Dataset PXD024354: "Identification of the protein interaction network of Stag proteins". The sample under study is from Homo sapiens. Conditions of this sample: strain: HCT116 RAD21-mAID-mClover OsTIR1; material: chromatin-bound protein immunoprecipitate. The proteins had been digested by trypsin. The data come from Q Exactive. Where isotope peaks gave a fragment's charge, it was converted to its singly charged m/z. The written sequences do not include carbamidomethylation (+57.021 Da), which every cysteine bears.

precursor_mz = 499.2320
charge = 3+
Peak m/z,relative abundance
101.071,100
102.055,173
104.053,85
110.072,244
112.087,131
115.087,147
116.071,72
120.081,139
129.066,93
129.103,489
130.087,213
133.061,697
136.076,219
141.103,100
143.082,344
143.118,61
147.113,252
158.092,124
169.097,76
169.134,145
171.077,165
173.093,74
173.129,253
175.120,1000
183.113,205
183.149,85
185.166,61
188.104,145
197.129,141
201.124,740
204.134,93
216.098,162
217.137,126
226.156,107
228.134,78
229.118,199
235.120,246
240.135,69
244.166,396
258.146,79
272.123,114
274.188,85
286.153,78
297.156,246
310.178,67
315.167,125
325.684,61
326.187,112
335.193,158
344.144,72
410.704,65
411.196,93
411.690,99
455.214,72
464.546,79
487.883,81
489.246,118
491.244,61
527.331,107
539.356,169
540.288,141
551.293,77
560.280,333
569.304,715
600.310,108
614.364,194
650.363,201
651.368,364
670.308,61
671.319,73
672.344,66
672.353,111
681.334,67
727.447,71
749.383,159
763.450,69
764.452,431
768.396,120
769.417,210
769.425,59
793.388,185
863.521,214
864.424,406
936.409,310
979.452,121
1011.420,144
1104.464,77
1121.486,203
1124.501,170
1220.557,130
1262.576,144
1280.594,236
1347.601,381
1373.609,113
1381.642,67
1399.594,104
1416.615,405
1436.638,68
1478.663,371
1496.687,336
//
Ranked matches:
- NTGVILANDANAER with a calcium ion in place of two protons (+37.947 Da) (unlocalised) (high, 85%)
- something unlisted (very low, 15%)
From protein: 28S rRNA (cytosine(4447)-C(5))-methyltransferase (NOP2, P46087)
Protein positions: 408-421
Protein's organism: Homo sapiens
Interpreted peaks: {"y1+": 175.120, "y3++": 188.104, "y4+": 489.246, "y5+": 560.280, "y9+": 1011.420, "y10+": 1124.501, "y12+": 1280.594, "y13+": 1381.642, "b2+": 216.098, "b9+": 936.409, "b11+": 1121.486, "y1-NH3+": 158.092, "y2-H2O+": 286.153, "y12-H2O+": 1262.576, "b11-NH3+": 1104.464, "immonium E": 102.055, "immonium R-NH3": 112.087}